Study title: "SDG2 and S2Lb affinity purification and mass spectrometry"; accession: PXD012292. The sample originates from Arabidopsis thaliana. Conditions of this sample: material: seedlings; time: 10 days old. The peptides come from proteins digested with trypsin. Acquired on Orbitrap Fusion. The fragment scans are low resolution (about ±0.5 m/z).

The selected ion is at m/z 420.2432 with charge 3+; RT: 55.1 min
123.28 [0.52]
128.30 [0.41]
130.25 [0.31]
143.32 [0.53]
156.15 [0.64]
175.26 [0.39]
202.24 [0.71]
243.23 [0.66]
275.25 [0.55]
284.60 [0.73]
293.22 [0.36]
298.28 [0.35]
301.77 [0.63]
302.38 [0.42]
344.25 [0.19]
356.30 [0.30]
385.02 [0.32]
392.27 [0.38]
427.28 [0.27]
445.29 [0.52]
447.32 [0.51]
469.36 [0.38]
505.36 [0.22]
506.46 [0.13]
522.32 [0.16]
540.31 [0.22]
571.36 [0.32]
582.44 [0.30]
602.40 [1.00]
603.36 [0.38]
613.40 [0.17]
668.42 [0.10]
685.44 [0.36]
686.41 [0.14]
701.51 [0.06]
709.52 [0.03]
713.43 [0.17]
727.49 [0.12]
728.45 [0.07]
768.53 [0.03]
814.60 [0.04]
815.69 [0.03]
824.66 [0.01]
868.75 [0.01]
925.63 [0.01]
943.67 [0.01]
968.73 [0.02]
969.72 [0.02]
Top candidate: TTLELVPLVHH (firm)
Molecular formula: C58H95N15O16
Residues the ladder does not order: T1-L3
Ions assigned: 602.40 is y5, 156.15 is y1, 301.77 is y5++, 275.25 is y2-H2O, 445.29 is b4, 175.26 is a2, 603.36 is y5 iso1, 392.27 is y3, 293.22 is y2, 298.28 is b3-H2O, 427.28 is b4-H2O, 505.36 is y4, 540.31 is b5-H2O, 701.51 is y6, 814.60 is y7, 943.67 is y8